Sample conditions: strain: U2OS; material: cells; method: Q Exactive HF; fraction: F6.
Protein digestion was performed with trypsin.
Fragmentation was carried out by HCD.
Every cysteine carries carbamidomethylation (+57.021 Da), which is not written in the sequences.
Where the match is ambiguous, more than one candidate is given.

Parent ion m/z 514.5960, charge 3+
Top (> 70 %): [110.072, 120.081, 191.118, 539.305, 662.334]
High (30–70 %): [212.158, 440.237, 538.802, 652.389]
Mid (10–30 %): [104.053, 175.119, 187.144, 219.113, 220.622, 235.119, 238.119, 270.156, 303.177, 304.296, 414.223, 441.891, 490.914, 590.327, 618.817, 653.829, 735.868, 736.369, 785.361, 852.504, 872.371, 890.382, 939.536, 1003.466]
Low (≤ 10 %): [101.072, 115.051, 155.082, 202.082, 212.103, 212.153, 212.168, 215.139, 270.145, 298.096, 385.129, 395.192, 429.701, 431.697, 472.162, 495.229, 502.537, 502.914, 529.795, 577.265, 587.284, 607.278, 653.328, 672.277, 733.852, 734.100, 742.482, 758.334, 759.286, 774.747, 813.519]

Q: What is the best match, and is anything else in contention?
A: AFSCHSSLIVHQR
Chance of being right: 0.99

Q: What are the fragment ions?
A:
Q immonium 101.072
H immonium 110.072
F immonium 120.081
y(1) 175.119
a(2) 191.118
b(2) 219.113
y(3)++ 220.622
y(4)++ 270.156
int. CH 298.096
y(2) 303.177
int. SCH 385.129
y(3) 440.237
y(11)+++ 441.891
int. SCHS 472.162
y(12)+++ 490.914
y(9)-H2O++ 529.795
y(9)++ 538.802
y(4) 539.305
y(10)++ 618.817
y(5) 652.389
y(11)-H2O++ 653.328
y(11)++ 662.334
y(12)++ 735.868
y(12)++ 13C 736.369
b(7)-H2O 759.286
y(7) 852.504
b(8)-H2O 872.371
b(8) 890.382
y(8) 939.536
b(9) 1003.466